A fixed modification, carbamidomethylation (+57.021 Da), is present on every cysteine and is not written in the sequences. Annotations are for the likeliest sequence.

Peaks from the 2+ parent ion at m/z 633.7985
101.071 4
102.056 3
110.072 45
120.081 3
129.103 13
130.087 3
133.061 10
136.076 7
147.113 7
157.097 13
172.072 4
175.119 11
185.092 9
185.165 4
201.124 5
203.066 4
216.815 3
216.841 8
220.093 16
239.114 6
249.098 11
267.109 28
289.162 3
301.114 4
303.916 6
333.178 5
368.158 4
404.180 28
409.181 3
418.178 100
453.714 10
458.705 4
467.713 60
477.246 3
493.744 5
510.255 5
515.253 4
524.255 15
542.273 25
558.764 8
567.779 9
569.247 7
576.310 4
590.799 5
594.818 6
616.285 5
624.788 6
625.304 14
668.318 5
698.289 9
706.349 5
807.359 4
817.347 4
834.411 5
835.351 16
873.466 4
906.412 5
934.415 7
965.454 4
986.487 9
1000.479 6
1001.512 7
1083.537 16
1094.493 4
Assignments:
ion	m/z
y1 +N	133.061
y2 +S	220.093
y3 +I	333.178
y9	1000.479
b2 +HE	267.109
b3 +T	368.158
b6 +WSG	698.289
b7 +H	835.351
b7++	418.178
b8 +V	934.415
b8++	467.713
b9++ +I	524.255
y2-NH3	203.066
b2-H2O	249.098
b7-H2O	817.347
b8-H2O++	458.705
b9-H2O++	515.253
b10-H2O++	558.764
a2	239.114
a7	807.359
p-H2O++	624.788
internal-IS	201.124
imm(E)	102.056
imm(H)	110.072
Assignment: HETWSGHVISN, probability 0.99
Formula: C55H79N17O18
Calculated mass: 1265.5789 Da
Share of listed intensity explained: 57%
Cleavages seen: 7 of 10
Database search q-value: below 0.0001
Protein match: Calcium-regulated heat stable protein 1 (Carhsp1, Q9CR86)
Protein positions: 138-148
Measured neutral mass: 1265.582 Da
Residues the ladder does not order: H1-E2, W4-G6

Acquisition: The sample analysed here came from Mus musculus. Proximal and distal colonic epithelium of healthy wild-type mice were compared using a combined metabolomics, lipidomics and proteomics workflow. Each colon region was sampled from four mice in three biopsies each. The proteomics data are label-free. Proteins were subjected to digestion with trypsin. These are HCD spectra acquired on Q Exactive HF-X.